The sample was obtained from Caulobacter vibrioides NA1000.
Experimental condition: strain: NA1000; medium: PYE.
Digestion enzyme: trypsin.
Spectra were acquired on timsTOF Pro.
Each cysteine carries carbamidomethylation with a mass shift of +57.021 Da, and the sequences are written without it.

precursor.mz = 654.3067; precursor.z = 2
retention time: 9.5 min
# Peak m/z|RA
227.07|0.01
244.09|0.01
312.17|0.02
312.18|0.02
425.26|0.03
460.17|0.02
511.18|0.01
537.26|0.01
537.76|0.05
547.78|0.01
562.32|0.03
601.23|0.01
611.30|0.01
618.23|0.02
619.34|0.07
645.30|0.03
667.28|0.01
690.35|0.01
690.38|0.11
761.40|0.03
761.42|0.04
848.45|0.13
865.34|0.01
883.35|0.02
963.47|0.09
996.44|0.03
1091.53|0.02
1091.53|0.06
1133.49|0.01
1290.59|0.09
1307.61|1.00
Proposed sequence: SEQDSAAGHLHR (0.99)
Calculated monoisotopic mass: 1306.6014 Da; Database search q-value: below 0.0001; Source protein: Membrane spanning protein (CCNA_00228, A0A0H3C4R7); Position in protein: 2-13; Measured neutral mass: 1306.599 Da
Fragment assignments: 312.18 y2, 425.26 y3, 460.17 b4, 537.26 y10-18^2, 537.76 y10-17^2, 562.32 y4, 618.23 b6, 619.34 y5, 645.30 p-18^2, 690.38 y6, 761.42 y7, 848.45 y8, 865.34 b9-18, 883.35 b9, 963.47 y9, 996.44 b10, 1091.53 y10, 1133.49 b11, 1307.61 p